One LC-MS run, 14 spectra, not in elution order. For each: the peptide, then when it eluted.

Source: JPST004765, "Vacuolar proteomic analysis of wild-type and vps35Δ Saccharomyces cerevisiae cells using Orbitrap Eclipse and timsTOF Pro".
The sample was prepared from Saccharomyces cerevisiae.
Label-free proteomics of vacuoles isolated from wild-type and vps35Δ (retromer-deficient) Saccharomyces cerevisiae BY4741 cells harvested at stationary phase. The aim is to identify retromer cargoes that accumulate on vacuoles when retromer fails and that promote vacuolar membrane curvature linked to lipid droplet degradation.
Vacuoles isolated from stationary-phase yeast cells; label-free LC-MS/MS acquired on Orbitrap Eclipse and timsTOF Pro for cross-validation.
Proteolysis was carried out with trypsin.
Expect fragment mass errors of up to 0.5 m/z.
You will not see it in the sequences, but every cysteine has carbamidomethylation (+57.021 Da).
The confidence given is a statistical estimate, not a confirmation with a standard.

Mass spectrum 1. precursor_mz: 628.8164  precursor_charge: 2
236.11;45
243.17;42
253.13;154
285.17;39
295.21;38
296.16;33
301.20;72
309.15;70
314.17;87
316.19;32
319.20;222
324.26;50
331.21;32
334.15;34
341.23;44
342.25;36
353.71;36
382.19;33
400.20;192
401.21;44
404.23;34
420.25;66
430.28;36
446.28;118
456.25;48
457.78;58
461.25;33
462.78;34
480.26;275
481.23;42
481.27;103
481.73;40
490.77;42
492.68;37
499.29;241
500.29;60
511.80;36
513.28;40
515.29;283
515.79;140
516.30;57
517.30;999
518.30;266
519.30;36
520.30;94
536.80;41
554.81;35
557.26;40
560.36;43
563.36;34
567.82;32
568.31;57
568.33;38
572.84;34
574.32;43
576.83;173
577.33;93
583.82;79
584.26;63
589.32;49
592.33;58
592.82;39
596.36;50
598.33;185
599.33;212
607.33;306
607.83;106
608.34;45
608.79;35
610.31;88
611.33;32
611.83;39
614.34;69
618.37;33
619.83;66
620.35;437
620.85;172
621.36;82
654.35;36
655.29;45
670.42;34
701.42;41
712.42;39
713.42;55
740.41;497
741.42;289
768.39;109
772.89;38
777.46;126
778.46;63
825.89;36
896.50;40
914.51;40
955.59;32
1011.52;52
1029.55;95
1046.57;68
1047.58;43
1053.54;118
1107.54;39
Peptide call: NIDHFIPTDGK
Probability correct: 99%
Peaks accounted for: 319.20 is y3, 420.25 is y4, 517.30 is y5, 777.46 is y7, 914.51 is y8, 1029.55 is y9, 515.29 is y9++, 480.26 is b4, 314.17 is b5++, 740.41 is b6, 1053.54 is b9, 301.20 is y3-H2O, 499.29 is y5-H2O, 896.50 is y8-H2O, 1011.52 is y9-H2O, 610.31 is b5-NH3, 599.33 is a5, 712.42 is a6, 481.23 is b4 isotope, 518.30 is y5 isotope, 611.33 is b5-NH3 isotope, 741.42 is b6 isotope, 778.46 is y7 isotope
Retention time: 13.5 min

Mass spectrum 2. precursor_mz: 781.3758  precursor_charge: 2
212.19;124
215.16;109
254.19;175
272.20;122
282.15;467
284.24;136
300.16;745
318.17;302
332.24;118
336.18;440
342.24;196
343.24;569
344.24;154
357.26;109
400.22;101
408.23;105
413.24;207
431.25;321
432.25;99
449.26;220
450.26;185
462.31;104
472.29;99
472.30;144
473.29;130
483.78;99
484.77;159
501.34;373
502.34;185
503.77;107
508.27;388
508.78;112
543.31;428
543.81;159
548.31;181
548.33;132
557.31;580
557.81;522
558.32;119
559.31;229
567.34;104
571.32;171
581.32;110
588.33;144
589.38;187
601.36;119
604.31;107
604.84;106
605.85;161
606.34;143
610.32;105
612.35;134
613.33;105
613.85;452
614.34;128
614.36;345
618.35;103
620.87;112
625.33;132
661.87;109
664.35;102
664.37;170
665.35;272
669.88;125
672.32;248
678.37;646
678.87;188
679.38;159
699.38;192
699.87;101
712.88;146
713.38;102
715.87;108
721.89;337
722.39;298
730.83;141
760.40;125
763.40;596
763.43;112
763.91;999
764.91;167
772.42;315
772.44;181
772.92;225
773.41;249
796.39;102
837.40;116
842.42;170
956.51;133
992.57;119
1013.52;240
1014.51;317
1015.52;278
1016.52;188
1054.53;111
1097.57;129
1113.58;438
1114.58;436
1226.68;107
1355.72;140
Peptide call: GTIAFDTHGNVIEST
Probability correct: 99%
Peaks accounted for: 336.18 is y3, 449.26 is y4, 548.31 is y5, 272.20 is b3, 343.24 is b4, 1014.51 is b10, 1113.58 is b11, 557.31 is b11++, 1226.68 is b12, 613.85 is b12++, 1355.72 is b13, 721.89 is b14++, 1054.53 is y10-H2O, 254.19 is b3-H2O, 472.30 is b5-H2O, 462.31 is a5, 772.42 is prec-H2O++
Retention time: 15.9 min

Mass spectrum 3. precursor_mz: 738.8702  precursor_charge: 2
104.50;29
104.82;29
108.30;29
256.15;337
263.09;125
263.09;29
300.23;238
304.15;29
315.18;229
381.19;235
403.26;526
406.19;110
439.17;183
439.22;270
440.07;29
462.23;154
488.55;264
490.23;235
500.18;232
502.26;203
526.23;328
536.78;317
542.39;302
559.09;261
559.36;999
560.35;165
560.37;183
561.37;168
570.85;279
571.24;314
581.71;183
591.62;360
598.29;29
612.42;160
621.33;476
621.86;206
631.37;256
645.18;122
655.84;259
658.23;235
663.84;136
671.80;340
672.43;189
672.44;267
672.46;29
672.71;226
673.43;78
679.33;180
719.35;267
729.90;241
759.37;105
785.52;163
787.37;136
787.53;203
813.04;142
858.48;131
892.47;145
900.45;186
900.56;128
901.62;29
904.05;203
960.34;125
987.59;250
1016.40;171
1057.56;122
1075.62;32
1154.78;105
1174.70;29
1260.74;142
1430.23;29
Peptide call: SESWSDLLRPVTS
Probability correct: 99%
Peaks accounted for: 403.26 is y4, 559.36 is y5, 672.44 is y6, 785.52 is y7, 900.56 is y8, 987.59 is y9, 1260.74 is y11, 304.15 is b3, 490.23 is b4, 621.86 is y11-H2O++, 787.37 is b7-H2O, 1057.56 is b9-NH3, 462.23 is a4, 729.90 is prec-H2O++, 560.35 is y5 isotope, 901.62 is y8 isotope
Retention time: 21.4 min

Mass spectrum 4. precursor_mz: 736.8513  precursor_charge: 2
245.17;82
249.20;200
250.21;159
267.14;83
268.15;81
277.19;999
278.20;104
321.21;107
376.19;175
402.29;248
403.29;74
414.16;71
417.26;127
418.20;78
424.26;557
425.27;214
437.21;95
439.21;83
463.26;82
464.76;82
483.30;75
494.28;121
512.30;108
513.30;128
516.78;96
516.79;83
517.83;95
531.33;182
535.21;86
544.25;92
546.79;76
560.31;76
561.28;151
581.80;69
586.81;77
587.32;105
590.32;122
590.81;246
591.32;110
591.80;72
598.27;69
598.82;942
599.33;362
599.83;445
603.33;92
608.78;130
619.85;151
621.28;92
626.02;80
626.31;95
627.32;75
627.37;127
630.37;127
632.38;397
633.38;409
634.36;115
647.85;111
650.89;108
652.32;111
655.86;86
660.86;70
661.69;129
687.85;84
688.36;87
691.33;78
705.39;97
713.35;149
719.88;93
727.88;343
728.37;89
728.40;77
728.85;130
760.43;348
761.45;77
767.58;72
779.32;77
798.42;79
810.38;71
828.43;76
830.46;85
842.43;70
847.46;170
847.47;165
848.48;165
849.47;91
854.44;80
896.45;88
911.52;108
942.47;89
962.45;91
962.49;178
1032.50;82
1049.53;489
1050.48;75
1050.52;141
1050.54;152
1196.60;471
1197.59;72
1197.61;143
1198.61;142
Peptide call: YIFSDSQTEINR
Probability correct: 99%
Peaks accounted for: 402.29 is y3, 531.33 is y4, 632.38 is y5, 760.43 is y6, 847.46 is y7, 962.49 is y8, 1049.53 is y9, 1196.60 is y10, 598.82 is y10++, 277.19 is b2, 424.26 is b3, 626.31 is b5, 713.35 is b6, 942.47 is b8, 513.30 is y4-H2O, 830.46 is y7-NH3, 1032.50 is y9-NH3, 249.20 is a2, 483.30 is a4, 598.27 is a5, 727.88 is prec-H2O++, 403.29 is y3 isotope, 425.27 is b3 isotope, 761.45 is y6 isotope, 1050.48 is y9 isotope, 1197.59 is y10 isotope
Retention time: 14.5 min

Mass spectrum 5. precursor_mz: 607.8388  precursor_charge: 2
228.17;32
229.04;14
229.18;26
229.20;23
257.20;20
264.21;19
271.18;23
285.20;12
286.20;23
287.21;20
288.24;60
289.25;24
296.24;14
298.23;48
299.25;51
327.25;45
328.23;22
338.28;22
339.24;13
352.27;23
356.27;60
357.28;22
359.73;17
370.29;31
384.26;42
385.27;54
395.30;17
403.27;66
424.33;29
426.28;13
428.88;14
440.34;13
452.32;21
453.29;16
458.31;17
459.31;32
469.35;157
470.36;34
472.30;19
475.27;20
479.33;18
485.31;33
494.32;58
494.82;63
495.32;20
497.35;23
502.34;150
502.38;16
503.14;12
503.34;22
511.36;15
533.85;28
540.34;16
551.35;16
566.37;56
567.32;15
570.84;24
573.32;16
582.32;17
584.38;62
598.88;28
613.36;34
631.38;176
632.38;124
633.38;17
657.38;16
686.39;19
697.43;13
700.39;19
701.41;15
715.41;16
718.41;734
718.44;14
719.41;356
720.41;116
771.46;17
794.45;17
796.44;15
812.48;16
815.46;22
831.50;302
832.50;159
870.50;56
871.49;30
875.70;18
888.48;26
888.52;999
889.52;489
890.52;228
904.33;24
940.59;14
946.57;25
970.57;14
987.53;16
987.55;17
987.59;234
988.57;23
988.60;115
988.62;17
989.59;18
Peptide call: GGIVGLSEVDLR
Probability correct: 99%
Peaks accounted for: 288.24 is y2, 403.27 is y3, 502.34 is y4, 631.38 is y5, 718.41 is y6, 831.50 is y7, 888.52 is y8, 987.59 is y9, 494.32 is y9++, 228.17 is b3, 327.25 is b4, 384.26 is b5, 497.35 is b6, 584.38 is b7, 271.18 is y2-NH3, 385.27 is y3-H2O, 613.36 is y5-H2O, 870.50 is y8-H2O, 566.37 is b7-H2O, 299.25 is a4, 356.27 is a5, 469.35 is a6, 598.88 is prec-H2O++, 567.32 is b7-H2O isotope, 832.50 is y7 isotope, 889.52 is y8 isotope, 988.57 is y9 isotope
Retention time: 18.7 min

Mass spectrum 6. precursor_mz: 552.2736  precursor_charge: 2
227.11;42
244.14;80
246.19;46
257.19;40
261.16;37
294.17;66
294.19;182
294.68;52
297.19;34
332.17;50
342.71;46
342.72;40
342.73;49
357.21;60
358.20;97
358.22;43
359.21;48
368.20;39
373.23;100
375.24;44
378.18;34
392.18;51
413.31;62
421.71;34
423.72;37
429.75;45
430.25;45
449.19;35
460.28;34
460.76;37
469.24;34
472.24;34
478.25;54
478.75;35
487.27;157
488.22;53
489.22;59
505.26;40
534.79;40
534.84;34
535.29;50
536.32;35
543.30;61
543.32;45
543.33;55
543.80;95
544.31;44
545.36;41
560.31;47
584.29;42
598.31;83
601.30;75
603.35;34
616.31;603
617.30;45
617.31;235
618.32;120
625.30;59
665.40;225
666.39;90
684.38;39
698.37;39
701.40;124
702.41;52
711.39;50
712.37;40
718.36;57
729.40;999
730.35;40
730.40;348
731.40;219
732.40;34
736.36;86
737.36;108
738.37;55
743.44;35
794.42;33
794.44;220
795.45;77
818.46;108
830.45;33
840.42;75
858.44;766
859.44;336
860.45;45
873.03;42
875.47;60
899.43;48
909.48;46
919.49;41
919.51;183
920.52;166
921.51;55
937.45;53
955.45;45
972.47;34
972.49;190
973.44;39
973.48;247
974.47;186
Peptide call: KPM(+15.99)NEIENL
Probability correct: 99%
Peaks accounted for: 246.19 is y2, 375.24 is y3, 617.31 is y5, 731.40 is y6, 373.23 is b3, 487.27 is b4, 244.14 is b4++, 616.31 is b5, 729.40 is b6, 858.44 is b7, 972.49 is b8, 357.21 is y3-H2O, 358.20 is y3-NH3, 469.24 is b4-H2O, 598.31 is b5-H2O, 711.39 is b6-H2O, 840.42 is b7-H2O, 955.45 is b8-NH3, 701.40 is a6, 618.32 is y5 isotope, 730.35 is b6 isotope, 732.40 is y6 isotope, 859.44 is b7 isotope, 973.44 is b8 isotope
Retention time: 12.2 min

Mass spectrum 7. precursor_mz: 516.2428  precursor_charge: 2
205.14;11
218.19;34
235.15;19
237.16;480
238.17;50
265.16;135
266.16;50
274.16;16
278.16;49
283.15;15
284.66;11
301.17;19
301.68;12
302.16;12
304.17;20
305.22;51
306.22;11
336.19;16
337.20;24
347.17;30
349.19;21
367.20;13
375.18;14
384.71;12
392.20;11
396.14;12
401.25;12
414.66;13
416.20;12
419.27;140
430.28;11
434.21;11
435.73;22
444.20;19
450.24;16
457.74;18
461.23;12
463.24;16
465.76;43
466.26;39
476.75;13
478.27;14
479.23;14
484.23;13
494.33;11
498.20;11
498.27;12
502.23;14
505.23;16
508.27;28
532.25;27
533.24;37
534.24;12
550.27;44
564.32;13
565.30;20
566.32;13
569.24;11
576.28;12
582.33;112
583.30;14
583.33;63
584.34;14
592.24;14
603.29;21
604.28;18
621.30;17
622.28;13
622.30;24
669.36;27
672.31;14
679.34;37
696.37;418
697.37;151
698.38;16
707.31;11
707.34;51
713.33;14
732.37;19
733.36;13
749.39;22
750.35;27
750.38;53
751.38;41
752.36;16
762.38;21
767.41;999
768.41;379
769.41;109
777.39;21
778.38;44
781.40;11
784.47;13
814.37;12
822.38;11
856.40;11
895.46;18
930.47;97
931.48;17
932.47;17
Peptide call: TYANYNSAK
Probability correct: 99%
Peaks accounted for: 218.19 is y2, 305.22 is y3, 419.27 is y4, 582.33 is y5, 696.37 is y6, 767.41 is y7, 930.47 is y8, 465.76 is y8++, 265.16 is b2, 565.30 is y5-NH3, 679.34 is y6-NH3, 749.39 is y7-H2O, 750.38 is y7-NH3, 237.16 is a2, 583.30 is y5 isotope, 697.37 is y6 isotope, 768.41 is y7 isotope, 931.48 is y8 isotope
Retention time: 7.1 min

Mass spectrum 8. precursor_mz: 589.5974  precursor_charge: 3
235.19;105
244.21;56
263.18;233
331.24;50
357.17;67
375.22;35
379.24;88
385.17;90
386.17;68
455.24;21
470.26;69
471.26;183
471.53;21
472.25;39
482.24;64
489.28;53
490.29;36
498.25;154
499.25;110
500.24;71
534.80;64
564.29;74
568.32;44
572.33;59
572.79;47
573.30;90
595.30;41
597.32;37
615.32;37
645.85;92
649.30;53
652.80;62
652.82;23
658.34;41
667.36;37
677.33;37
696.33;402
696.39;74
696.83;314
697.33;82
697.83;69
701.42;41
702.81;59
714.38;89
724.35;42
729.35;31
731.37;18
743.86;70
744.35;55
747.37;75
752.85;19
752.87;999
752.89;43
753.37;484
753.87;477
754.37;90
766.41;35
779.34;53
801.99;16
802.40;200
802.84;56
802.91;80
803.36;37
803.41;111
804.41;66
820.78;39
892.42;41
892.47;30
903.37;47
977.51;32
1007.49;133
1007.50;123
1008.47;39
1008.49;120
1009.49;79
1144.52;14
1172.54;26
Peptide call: YVISCHPYEENEAR
Probability correct: 99%
Peaks accounted for: 375.22 is y3, 489.28 is y4, 747.37 is y6, 1007.49 is y8, 1144.52 is y9, 572.79 is y9++, 652.80 is y10++, 696.33 is y11++, 752.87 is y12++, 802.40 is y13++, 263.18 is b2, 357.17 is y3-H2O, 471.26 is y4-H2O, 729.35 is y6-H2O, 235.19 is a2
Retention time: 10.8 min

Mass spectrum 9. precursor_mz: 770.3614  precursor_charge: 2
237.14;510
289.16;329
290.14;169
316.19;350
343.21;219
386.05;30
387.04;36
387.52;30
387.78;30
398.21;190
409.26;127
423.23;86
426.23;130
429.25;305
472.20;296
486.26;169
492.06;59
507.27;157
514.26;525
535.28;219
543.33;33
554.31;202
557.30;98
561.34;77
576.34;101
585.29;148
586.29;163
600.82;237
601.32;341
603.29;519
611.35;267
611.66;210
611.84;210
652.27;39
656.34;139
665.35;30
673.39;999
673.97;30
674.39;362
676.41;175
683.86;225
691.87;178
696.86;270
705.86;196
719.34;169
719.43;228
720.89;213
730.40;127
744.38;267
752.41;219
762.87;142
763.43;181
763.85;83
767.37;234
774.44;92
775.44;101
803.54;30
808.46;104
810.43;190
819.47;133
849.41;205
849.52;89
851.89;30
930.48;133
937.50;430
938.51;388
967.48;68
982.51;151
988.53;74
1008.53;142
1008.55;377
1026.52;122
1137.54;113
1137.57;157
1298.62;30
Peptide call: SDLSEAYTPSLNDK
Probability correct: 99%
Peaks accounted for: 576.34 is y5, 673.39 is y6, 774.44 is y7, 387.78 is y7++, 937.50 is y8, 1008.55 is y9, 1137.57 is y10, 316.19 is b3, 603.29 is b6, 656.34 is y6-NH3, 514.26 is b5-H2O, 585.29 is b6-H2O, 849.41 is b8-H2O
Retention time: 13.8 min

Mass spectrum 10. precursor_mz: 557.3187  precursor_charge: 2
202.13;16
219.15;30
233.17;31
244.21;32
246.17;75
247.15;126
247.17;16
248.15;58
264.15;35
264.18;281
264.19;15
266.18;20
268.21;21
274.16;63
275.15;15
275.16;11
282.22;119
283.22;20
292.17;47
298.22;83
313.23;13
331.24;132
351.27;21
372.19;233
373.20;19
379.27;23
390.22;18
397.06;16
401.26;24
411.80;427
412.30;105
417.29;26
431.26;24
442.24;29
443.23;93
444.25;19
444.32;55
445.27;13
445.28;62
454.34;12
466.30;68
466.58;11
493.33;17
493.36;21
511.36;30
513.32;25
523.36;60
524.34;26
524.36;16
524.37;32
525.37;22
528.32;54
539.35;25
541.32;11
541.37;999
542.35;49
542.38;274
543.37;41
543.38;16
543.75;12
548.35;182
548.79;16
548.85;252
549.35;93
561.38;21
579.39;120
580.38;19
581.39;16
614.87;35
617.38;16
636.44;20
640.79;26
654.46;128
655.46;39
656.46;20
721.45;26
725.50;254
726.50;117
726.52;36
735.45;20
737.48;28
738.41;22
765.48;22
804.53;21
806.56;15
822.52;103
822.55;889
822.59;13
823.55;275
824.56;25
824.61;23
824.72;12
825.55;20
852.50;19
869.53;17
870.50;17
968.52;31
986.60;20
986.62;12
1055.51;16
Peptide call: QYPAIPLSPK
Probability correct: 99%
Peaks accounted for: 244.21 is y2, 331.24 is y3, 444.32 is y4, 541.37 is y5, 654.46 is y6, 725.50 is y7, 822.55 is y8, 411.80 is y8++, 493.36 is y9++, 292.17 is b2, 523.36 is y5-H2O, 636.44 is y6-H2O, 804.53 is y8-H2O, 274.16 is b2-H2O, 372.19 is b3-NH3, 442.24 is b4-H2O, 443.23 is b4-NH3, 765.48 is b7-H2O, 264.18 is a2, 548.35 is prec-H2O++, 373.20 is b3-NH3 isotope, 445.27 is y4 isotope, 542.35 is y5 isotope, 655.46 is y6 isotope, 726.50 is y7 isotope
Retention time: 16.2 min

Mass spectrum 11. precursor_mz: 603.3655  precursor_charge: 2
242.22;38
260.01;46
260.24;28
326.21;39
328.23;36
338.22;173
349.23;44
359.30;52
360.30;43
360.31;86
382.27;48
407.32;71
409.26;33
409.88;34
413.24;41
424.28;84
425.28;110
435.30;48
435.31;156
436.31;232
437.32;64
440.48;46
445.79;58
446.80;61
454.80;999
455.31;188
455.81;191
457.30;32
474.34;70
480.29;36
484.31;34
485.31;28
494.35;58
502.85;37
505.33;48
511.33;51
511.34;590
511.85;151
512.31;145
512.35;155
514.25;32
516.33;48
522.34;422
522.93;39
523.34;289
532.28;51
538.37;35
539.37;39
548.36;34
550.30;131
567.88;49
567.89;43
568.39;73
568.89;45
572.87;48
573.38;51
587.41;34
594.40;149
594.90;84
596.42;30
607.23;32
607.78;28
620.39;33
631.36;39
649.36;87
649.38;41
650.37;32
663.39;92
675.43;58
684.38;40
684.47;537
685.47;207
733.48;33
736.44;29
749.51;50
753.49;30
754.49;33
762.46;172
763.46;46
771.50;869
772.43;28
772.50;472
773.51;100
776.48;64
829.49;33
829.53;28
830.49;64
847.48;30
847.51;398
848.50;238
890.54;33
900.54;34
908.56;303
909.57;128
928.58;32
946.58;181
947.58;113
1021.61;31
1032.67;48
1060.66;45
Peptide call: AIIHSPIDVLK
Probability correct: 99%
Peaks accounted for: 260.24 is y2, 359.30 is y3, 474.34 is y4, 587.41 is y5, 684.47 is y6, 771.50 is y7, 908.56 is y8, 454.80 is y8++, 1021.61 is y9, 511.34 is y9++, 435.31 is b4, 522.34 is b5, 847.51 is b8, 424.28 is b8++, 946.58 is b9, 242.22 is y2-H2O, 457.30 is y4-NH3, 753.49 is y7-H2O, 754.49 is y7-NH3, 890.54 is y8-H2O, 829.49 is b8-H2O, 928.58 is b9-H2O, 407.32 is a4, 594.40 is prec-H2O++, 685.47 is y6 isotope, 772.43 is y7 isotope, 848.50 is b8 isotope, 909.57 is y8 isotope, 947.58 is b9 isotope
Retention time: 17.8 min

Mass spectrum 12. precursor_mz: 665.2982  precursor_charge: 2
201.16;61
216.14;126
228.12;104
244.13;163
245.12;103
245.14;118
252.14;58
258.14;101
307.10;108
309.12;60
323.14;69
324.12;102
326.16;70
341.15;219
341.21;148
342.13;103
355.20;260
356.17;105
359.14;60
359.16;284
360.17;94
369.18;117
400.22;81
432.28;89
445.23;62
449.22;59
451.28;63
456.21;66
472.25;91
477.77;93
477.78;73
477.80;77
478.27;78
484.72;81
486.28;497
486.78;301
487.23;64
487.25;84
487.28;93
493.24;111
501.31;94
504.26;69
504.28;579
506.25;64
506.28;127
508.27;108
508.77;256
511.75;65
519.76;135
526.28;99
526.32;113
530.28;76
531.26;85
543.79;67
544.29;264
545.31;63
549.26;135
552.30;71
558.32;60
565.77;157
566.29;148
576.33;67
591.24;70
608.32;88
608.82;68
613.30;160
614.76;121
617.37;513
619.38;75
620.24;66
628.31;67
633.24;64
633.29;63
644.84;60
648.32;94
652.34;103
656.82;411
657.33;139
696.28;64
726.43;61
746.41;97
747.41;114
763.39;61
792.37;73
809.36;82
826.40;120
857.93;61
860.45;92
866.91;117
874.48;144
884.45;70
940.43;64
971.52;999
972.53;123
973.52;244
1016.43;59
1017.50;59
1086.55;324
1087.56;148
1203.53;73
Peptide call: NEDPQEINDQK
Probability correct: 99%
Peaks accounted for: 504.28 is y4, 617.37 is y5, 746.41 is y6, 874.48 is y7, 971.52 is y8, 1086.55 is y9, 543.79 is y9++, 608.32 is y10++, 244.13 is b2, 359.16 is b3, 456.21 is b4, 826.40 is b7, 940.43 is b8, 258.14 is y2-NH3, 341.15 is b3-H2O, 566.29 is b5-H2O, 696.28 is b6-NH3, 809.36 is b7-NH3, 216.14 is a2, 486.28 is y8++ or y4-H2O, 360.17 is b3 isotope, 972.53 is y8 isotope, 1087.56 is y9 isotope
Retention time: 7.2 min

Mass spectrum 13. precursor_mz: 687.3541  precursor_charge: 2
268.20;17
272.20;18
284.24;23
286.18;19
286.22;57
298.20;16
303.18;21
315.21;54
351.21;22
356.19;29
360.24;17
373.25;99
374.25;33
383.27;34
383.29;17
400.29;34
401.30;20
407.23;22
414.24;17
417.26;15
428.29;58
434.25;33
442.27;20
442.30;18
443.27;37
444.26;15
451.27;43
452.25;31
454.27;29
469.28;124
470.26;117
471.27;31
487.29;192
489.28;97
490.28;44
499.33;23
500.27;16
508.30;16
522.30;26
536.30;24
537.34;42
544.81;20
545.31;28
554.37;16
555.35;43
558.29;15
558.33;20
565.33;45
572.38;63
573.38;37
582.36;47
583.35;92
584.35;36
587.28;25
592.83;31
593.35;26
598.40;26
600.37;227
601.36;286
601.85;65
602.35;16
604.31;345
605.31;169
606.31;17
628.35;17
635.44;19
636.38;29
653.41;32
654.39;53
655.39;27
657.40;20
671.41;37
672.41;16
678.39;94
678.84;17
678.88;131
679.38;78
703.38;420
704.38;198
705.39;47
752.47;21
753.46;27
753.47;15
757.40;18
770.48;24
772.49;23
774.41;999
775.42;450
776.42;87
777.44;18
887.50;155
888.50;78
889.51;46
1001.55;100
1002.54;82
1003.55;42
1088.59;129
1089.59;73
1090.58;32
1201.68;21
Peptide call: TALSNIAVDEANR
Probability correct: 99%
Peaks accounted for: 360.24 is y3, 489.28 is y4, 604.31 is y5, 703.38 is y6, 774.41 is y7, 887.50 is y8, 1001.55 is y9, 1088.59 is y10, 1201.68 is y11, 601.36 is y11++, 286.22 is b3, 373.25 is b4, 487.29 is b5, 600.37 is b6, 671.41 is b7, 770.48 is b8, 587.28 is y5-NH3, 469.28 is b5-H2O, 582.36 is b6-H2O, 583.35 is b6-NH3, 653.41 is b7-H2O, 654.39 is b7-NH3, 752.47 is b8-H2O, 753.46 is b8-NH3, 572.38 is a6, 678.39 is prec-H2O++, 374.25 is b4 isotope, 584.35 is b6-NH3 isotope, 605.31 is y5 isotope, 655.39 is b7-NH3 isotope, 672.41 is b7 isotope, 704.38 is y6 isotope, 775.42 is y7 isotope, 888.50 is y8 isotope, 1089.59 is y10 isotope
Retention time: 13.6 min

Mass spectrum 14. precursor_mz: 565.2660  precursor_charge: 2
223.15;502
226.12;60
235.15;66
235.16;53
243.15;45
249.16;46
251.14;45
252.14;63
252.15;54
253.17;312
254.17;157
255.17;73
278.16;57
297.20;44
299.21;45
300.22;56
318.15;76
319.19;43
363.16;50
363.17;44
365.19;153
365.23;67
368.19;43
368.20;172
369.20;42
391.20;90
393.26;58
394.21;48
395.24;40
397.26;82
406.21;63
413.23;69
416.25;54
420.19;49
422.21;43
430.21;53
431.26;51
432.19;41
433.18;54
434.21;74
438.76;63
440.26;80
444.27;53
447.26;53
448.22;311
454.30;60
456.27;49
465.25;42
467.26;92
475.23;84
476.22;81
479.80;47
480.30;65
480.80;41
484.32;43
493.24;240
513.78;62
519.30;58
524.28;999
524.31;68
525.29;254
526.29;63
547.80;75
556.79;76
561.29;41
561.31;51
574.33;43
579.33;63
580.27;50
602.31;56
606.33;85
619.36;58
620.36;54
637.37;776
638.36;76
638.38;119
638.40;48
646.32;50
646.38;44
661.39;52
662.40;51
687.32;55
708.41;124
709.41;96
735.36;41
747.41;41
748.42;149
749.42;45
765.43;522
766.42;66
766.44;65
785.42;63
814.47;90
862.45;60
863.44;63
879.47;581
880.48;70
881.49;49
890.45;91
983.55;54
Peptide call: SYNGAIGVDPH
Probability correct: 99%
Peaks accounted for: 253.17 is y2, 368.20 is y3, 467.26 is y4, 524.28 is y5, 637.37 is y6, 708.41 is y7, 765.43 is y8, 879.47 is y9, 251.14 is b2, 365.19 is b3, 422.21 is b4, 493.24 is b5, 606.33 is b6, 235.15 is y2-H2O, 619.36 is y6-H2O, 747.41 is y8-H2O, 862.45 is y9-NH3, 475.23 is b5-H2O, 646.32 is b7-NH3, 223.15 is a2, 369.20 is y3 isotope, 638.36 is y6 isotope, 766.42 is y8 isotope, 880.48 is y9 isotope
Retention time: 11.3 min